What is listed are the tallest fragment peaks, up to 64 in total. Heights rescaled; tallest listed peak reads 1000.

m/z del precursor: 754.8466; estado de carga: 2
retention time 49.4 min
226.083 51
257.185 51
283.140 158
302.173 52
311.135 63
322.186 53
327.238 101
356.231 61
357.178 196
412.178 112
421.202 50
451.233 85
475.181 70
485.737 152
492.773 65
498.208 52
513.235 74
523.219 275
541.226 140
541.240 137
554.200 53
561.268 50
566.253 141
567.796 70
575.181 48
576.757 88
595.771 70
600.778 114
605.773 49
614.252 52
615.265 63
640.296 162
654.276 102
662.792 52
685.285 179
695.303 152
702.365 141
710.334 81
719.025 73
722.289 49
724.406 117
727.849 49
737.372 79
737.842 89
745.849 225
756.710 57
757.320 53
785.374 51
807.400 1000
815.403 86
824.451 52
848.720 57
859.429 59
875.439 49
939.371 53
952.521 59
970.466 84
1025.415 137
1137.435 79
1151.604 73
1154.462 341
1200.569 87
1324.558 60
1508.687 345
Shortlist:
1) ALGIESNEEDEFR, probability 99%
Monoisotopic mass: 1507.6791 Da | Precursor mass error: -0.3 ppm | Matched intensity: 26% | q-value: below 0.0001 | Taxon: Flavobacterium johnsoniae | Order not fixed by the main ion series: A1-L2, G3-I4, S6-E8, F12-R13
Interpreted peaks:
* 322.186 = y2
* 451.233 = y3
* 566.253 = y4
* 654.276 = y11-NH3^2+
* 662.792 = y11^2+
* 695.303 = y5
* 710.334 = y12-H2O^2+
* 745.849 = prec-H2O^2+
* 1025.415 = y8
* 1137.435 = y9-NH3
* 1154.462 = y9
* 1324.558 = y11
* 1508.687 = prec

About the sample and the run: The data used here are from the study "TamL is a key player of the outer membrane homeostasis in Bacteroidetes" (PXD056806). Sample organism: Flavobacterium johnsoniae. Peptides were produced with trypsin as the protease. What were the spectra measured on? timsTOF Pro.